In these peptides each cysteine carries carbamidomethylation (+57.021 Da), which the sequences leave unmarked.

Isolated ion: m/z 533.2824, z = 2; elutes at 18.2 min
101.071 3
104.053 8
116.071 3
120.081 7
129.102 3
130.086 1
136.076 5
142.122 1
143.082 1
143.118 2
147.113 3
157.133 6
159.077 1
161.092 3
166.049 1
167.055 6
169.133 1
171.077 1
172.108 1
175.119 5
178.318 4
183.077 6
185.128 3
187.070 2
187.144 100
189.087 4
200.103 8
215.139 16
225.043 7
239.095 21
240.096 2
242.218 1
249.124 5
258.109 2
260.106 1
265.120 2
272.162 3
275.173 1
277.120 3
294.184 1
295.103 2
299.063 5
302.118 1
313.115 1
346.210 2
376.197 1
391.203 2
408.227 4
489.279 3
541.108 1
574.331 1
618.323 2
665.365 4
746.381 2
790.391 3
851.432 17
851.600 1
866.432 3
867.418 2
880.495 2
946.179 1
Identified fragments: 120.081 immonium F; 129.102 y1-H2O; 130.086 y1-NH3; 147.113 y1; 159.077 int(AS); 187.144 a2; 215.139 b2; 258.109 int(GEA); 272.162 b3; 294.184 y2; 391.203 y3-NH3; 408.227 y3; 665.365 y6; 851.432 y8
Call: TIGEASVNFK, probability 99%
Theoretical neutral mass: 1064.5502 Da
Precursor mass error: +0.0 ppm
Matched intensity: 52%
Bonds covered: 6 of 9
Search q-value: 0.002
Precursor neutral mass: 1064.550 Da

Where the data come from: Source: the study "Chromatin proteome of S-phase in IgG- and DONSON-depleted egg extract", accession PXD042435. The sample was taken from Xenopus laevis. Conditions of this sample: material: egg extract replicating chromatin; fraction: band 08. Digestion: trypsin. Run on Orbitrap Fusion Lumos.